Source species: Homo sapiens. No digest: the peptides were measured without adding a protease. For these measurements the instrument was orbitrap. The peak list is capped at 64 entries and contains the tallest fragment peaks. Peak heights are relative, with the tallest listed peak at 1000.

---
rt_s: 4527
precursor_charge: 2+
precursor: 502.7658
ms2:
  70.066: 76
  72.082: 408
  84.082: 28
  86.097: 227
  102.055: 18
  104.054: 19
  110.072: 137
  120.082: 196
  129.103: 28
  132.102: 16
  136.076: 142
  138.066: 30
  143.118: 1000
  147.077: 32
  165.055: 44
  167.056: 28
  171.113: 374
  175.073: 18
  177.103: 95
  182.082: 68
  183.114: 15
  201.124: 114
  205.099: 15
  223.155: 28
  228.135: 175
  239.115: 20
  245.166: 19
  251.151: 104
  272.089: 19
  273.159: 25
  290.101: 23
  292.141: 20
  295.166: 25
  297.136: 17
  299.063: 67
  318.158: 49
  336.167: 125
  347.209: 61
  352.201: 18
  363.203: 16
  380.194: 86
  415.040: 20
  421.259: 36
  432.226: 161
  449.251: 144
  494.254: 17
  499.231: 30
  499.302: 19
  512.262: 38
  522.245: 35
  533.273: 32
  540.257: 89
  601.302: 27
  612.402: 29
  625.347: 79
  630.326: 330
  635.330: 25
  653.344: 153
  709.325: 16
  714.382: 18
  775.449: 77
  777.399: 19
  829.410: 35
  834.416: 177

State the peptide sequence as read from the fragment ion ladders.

A precursor at m/z 502.7658 with charge 2+ means a neutral mass of 1003.517 Da.

y series read C-terminus first; origin at water plus a proton (19.018):
y1 182.082: +163.064 = Y
y2 295.166: +113.084 = L/I
y3 432.226: +137.060 = H
y4 533.273: +101.047 = T
y5 630.326: +97.053 = P
y6 777.399: +147.073 = F
y7 834.416: +57.017 = G
Gap from the last y ion to MH+: 170.11 = maybe A + V, or G + L/I; order not shown

b series, read from the N-terminus, starting from a proton (1.007):
b2 171.113: +170.106 = maybe A + V, or G + L/I; order not shown
b3 228.135: +57.022 = G

Sequence with mass gaps: <gap 170.106>GFPTHLY. Each L may be isoleucine.

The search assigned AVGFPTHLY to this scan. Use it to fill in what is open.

170.106: AV, 170.106 by calculation
Calculated mass 1003.513 Da; observed 1003.517 Da.

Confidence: very strong
Ions assigned:
- y1, 182.082
- y2, 295.166
- y3, 432.226
- y4, 533.273
- y5, 630.326
- y6, 777.399
- y7, 834.416
- b2, 171.113
- b3, 228.135
- y6-H2O 2+, 380.194
- a2, 143.118
- prec-NH3 2+, 494.254
- GF-CO internal, 177.103
- GF internal, 205.099
- HL-CO internal, 223.155
- TH internal, 239.115
- HL internal, 251.151
- PTH-H2O internal, 318.158
- PTH internal, 336.167
- THL internal, 352.201
- PTHL internal, 449.251
- P immonium, 70.066
- V immonium, 72.082
- L/I immonium, 86.097
- H immonium, 110.072
- F immonium, 120.082
- Y immonium, 136.076